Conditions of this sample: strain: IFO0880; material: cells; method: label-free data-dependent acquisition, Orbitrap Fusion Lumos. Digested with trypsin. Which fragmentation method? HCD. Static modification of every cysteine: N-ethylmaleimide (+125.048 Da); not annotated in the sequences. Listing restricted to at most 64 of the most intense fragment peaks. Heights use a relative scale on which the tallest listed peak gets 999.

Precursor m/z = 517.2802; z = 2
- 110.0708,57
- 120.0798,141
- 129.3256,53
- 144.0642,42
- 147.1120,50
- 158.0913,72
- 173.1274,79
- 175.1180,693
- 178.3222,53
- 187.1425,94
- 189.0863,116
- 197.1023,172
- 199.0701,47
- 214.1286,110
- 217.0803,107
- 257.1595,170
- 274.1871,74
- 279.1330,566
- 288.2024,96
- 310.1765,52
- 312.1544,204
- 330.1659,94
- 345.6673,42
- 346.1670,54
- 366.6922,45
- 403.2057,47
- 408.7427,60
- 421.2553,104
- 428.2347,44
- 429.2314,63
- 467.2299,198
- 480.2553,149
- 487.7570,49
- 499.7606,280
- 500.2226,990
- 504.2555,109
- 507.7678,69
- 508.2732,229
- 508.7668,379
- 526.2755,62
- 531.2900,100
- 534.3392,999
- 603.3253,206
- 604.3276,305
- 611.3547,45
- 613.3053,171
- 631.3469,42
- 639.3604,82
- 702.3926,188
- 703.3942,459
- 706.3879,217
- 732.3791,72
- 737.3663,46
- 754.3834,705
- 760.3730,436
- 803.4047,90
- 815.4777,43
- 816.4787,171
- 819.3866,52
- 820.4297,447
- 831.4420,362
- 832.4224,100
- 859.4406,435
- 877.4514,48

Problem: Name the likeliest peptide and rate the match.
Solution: GRNGDLFVR
Probability: 0.99
Other contenders: none

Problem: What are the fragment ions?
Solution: 120.0798 [Imm-F]; 158.0913 [y1-17]; 175.1180 [y1]; 197.1023 [b2-17]; 214.1286 [b2]; 257.1595 [y2-17]; 274.1871 [y2]; 421.2553 [y3]; 480.2553 [y8-17^2]; 500.2226 [b5]; 508.2732 [precursor-18^2]; 508.7668 [precursor-17^2]; 534.3392 [y4]; 613.3053 [b6]; 706.3879 [y6]; 732.3791 [a7]; 760.3730 [b7]; 803.4047 [y7-17]; 820.4297 [y7]; 831.4420 [a8]; 859.4406 [b8]

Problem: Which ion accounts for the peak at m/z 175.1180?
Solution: The signal at m/z 175.1180 corresponds to y1, namely the last residue (R), charge 1+.

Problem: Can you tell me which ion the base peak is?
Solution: That peak, m/z 534.3392, is y4: the last 4 residues (LFVR), charge 1+.